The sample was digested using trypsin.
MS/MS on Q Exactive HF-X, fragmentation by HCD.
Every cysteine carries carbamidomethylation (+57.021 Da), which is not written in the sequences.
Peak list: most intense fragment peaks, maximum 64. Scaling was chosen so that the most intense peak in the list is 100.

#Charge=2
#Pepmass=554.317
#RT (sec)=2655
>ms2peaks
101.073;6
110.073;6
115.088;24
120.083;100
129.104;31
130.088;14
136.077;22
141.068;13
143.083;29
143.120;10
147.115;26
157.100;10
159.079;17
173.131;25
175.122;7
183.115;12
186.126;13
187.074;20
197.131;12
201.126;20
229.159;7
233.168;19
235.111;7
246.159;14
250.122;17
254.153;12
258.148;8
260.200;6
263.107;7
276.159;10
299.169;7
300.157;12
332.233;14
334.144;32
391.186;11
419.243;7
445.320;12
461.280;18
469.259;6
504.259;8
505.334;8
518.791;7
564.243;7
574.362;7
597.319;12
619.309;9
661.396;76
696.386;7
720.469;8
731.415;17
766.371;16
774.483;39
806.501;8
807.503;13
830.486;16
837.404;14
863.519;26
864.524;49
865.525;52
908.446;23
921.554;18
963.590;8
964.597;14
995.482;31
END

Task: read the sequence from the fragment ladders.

The 2+ precursor ion, m/z 554.317, has neutral mass 1106.619 Da.

The y ions, taken from the C-terminus, build up from water plus a proton (19.018):
y1 147.115: +128.097 = K
y3 332.233: +185.118 = a gap that fits G + K (order open)
y4 445.320: +113.087 = L/I
y5 574.362: +129.042 = E
y6 661.396: +87.034 = S
y7 774.483: +113.087 = L/I
y8 921.554: +147.071 = F
Delta (MH+ - last y): 186.07 = a gap that fits W, or A + D, or E + G (order open)

b ions read from the N-terminal end; the starting point is a proton (1.007):
b? 187.074: +186.067 = a gap that fits W, or A + D, or E + G (order open)
b? 334.144: +147.070 = F

Result: [186.067 Da]FLSEL[185.118 Da]K, incomplete where a mass is shown. Any L could be I.

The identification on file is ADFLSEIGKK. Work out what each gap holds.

The gap of 186.067 is AD, calculated 186.064.
The gap of 185.118 is GK, calculated 185.116.
Peptide mass: 1106.597 Da (calculated).

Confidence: 0.90
Fragment assignments: 120.083 (F immonium), 661.396 (y6), 774.483 (y7), 334.144 (b3), 129.104 (y1-H2O), 147.115 (y1), 187.074 (b2), 461.280 (y8^2), 921.554 (y8), 159.079 (a2), 130.088 (y1-NH3), 332.233 (y3), 300.157 (internal EIG), 445.320 (y4), 518.791 (y9^2), 574.362 (y5)
Another precursor seems to contribute: ISAAFDIDEK/2 at m/z 554.79, with 201.126 (b2), 276.159 (y2), 391.186 (y3), 766.371 (y6), 837.404 (y7), 908.446 (y8), 995.482 (y9)